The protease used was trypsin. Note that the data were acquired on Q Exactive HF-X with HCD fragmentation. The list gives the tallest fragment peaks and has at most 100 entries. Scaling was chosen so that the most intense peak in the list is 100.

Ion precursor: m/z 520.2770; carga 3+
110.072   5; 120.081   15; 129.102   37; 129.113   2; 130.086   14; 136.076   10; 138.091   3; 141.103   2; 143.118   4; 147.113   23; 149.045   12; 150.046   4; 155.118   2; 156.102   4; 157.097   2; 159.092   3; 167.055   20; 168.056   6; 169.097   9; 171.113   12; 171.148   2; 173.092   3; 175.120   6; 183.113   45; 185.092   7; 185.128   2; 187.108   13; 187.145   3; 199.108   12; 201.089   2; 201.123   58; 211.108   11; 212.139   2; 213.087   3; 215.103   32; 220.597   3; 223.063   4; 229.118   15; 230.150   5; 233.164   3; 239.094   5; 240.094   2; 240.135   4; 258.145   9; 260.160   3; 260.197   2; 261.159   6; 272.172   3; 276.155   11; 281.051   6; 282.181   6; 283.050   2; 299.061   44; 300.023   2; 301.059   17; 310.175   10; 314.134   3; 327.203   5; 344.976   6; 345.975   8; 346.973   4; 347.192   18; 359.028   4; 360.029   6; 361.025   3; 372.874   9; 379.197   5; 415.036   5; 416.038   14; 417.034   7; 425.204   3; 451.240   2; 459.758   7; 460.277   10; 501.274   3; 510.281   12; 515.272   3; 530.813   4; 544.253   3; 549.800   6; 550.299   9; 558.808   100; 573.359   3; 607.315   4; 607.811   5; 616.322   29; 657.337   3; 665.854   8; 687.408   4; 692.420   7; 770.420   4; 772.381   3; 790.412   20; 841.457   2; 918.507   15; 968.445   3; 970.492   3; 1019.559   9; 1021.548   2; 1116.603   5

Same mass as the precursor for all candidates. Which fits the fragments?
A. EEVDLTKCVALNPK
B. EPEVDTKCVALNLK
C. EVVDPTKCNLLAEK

The answer is C.

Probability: 99%
What each peak is: y1-H2O 129.102, y1-NH3 130.086, y1 147.113, int. PT-CO 171.113, int. AE-CO 173.092, int. DP-CO 185.092, int. LA 185.128, int. VD-CO 187.108, int. PT 199.108, int. AE 201.089, a2 201.123, b2-H2O 211.108, int. TK-H2O 212.139, int. DP 213.087, int. VD 215.103, b2 229.118, int. TK 230.150, y2-H2O 258.145, y2 276.155, b3-H2O 310.175, int. DPT 314.134, int. PTK 327.203, y3 347.192, b4-H2O 425.204, y8-NH3^2 451.240, y8^2 459.758, y4 460.277, y9-H2O^2 501.274, y9^2 510.281, int. PTKCN 544.253, y10-H2O^2 549.800, y10-NH3^2 550.299, y10^2 558.808, y5 573.359, y11-H2O^2 607.315, y11-NH3^2 607.811, y11^2 616.322, y12-NH3^2 657.337, y12^2 665.854, y6 687.408, y7 790.412, y8 918.507, b9-H2O 968.445, y9 1019.559, y10 1116.603